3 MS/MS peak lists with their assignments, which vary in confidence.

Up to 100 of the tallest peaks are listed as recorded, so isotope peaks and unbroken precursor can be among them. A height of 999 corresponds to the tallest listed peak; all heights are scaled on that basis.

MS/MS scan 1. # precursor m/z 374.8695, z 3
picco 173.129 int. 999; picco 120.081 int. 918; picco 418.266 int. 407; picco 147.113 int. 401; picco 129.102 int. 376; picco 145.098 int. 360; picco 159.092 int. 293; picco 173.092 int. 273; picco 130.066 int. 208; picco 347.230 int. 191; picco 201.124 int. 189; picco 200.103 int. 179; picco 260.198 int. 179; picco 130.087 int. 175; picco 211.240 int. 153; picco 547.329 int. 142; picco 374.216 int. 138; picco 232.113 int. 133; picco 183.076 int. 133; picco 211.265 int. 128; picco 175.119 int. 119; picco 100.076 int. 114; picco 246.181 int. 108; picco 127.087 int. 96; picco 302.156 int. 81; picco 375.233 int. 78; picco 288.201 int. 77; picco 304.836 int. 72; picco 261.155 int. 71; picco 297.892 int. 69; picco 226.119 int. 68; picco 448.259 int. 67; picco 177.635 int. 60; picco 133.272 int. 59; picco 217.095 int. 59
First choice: ATAQWFASIK
Probability correct: 99%
Other candidates: none found
Calculated monoisotopic mass: 1121.5869 Da; Matched intensity: 58%
Matched peaks: 147.113 (y1); 260.198 (y2); 347.230 (y3); 418.266 (y4); 173.092 (b2); 129.102 (y1-18); 130.087 (y1-17); 201.124 (y4-17^2+); 547.329 (y5-18); 226.119 (b3-18); 145.098 (a2); 200.103 (int AQ); 120.081 (imm. F); 159.092 (imm. W)

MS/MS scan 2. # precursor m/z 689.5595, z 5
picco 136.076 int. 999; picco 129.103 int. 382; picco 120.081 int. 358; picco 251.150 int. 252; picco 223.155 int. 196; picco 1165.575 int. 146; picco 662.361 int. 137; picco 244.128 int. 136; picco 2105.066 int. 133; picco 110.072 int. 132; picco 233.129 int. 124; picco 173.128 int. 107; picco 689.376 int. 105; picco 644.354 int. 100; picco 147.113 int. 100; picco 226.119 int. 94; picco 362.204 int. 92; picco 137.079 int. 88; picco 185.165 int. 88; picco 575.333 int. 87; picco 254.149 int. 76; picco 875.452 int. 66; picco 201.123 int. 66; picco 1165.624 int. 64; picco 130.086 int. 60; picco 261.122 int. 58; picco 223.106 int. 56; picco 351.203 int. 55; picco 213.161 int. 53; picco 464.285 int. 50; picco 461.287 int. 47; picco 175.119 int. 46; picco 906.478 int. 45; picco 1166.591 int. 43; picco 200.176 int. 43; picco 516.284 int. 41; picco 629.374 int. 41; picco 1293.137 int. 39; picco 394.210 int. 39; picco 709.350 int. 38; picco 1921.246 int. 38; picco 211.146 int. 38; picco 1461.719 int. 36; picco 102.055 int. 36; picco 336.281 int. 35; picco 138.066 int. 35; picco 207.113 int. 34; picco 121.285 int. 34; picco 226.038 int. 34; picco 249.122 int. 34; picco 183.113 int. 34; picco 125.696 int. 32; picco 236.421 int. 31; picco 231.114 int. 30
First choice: HIPLNSYASLDKPIFDEESDRTLLDVISGAK
Probability correct: 90%
Other candidates: none found
Calculated monoisotopic mass: 3442.7620 Da; Matched intensity: 68%
Matched peaks: 147.113 (y1); 362.204 (y4); 2105.066 (y19); 251.150 (b2); 461.287 (b4); 575.333 (b5); 662.361 (b6); 906.478 (b16^2+); 129.103 (y1-18); 130.086 (y1-17); 201.123 (y2-17); 644.354 (b6-18); 223.155 (a2); 185.165 (int VI-28); 211.146 (int IP); 213.161 (int VI); 244.128 (int DK); 102.055 (imm. E); 110.072 (imm. H); 120.081 (imm. F); 136.076 (imm. Y); 137.079 (imm. Y isotope)

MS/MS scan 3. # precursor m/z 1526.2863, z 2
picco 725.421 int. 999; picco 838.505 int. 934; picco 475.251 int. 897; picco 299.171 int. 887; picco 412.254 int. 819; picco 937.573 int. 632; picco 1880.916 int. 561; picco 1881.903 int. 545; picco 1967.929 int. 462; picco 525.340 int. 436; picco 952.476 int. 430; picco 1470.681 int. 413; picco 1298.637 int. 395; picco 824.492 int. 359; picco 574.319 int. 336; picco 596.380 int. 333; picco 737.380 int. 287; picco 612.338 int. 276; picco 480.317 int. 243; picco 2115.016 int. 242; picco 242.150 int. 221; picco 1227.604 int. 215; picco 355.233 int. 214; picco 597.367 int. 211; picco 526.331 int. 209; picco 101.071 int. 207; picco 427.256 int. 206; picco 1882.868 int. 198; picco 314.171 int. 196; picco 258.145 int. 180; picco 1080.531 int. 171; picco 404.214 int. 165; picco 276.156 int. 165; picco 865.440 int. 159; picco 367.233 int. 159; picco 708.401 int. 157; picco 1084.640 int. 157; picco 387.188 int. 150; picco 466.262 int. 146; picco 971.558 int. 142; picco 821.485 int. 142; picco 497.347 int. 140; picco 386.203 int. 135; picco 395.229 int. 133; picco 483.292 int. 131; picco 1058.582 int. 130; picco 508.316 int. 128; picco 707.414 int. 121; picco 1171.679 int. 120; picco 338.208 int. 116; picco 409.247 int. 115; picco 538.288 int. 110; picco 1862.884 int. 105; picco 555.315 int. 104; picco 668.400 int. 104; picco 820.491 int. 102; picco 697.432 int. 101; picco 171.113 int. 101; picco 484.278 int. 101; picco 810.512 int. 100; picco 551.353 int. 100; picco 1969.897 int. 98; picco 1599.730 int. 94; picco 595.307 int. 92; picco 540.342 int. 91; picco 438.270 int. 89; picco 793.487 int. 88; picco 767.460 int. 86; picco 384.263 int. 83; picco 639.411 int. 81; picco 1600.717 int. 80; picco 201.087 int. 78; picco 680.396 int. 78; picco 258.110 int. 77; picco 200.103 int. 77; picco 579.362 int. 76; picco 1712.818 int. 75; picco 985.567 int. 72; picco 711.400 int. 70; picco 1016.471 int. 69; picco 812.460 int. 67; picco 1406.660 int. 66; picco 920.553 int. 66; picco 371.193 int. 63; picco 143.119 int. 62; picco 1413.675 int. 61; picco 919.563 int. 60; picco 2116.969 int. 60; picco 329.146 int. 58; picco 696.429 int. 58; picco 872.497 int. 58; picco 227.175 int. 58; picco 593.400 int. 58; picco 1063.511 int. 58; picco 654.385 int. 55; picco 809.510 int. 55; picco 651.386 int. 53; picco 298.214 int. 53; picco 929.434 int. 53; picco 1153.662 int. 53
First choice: GLQLLAELVFSPALEGDAFQSQYVAQEK
Probability correct: 50%
Other candidates: GLQLLAEIVFSPALEGDAFQSQYVAQEK (50%)
The sequence fits with Ile and with Leu.
Matched peaks for the first candidate: 276.156 (y2); 404.214 (y3); 475.251 (y4); 574.319 (y5); 737.380 (y6); 865.440 (y7); 952.476 (y8); 1080.531 (y9); 1227.604 (y10); 1298.637 (y11); 1413.675 (y12); 1470.681 (y13); 1599.730 (y14); 1712.818 (y15); 1880.916 (y17); 1967.929 (y18); 2115.016 (y19); 171.113 (b2); 299.171 (b3); 412.254 (b4); 525.340 (b5); 596.380 (b6); 725.421 (b7); 838.505 (b8); 937.573 (b9); 1084.640 (b10); 1171.679 (b11); 258.145 (y2-18); 386.203 (y3-18); 387.188 (y3-17); 1063.511 (y9-17); 1862.884 (y17-18); 395.229 (b4-17); 508.316 (b5-17); 707.414 (b7-18); 708.401 (b7-17); 820.491 (b8-18); 821.485 (b8-17); 919.563 (b9-18); 920.553 (b9-17); 1153.662 (b11-18); 143.119 (a2); 384.263 (a4); 497.347 (a5); 810.512 (a8); 200.103 (int AQ); 201.087 (int AE); 227.175 (int LL); 242.150 (int LQ); 258.110 (int QE); 298.214 (int LLA); 314.171 (int LAE); 329.146 (int AQE); 355.233 (int LQL); 371.193 (int ALEG); 427.256 (int LLAE); 101.071 (imm. Q)

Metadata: Material from Bacillus subtilis subsp. subtilis str. 168 was analysed. The protein sample was treated with trypsin for digestion. The instrument was Q Exactive.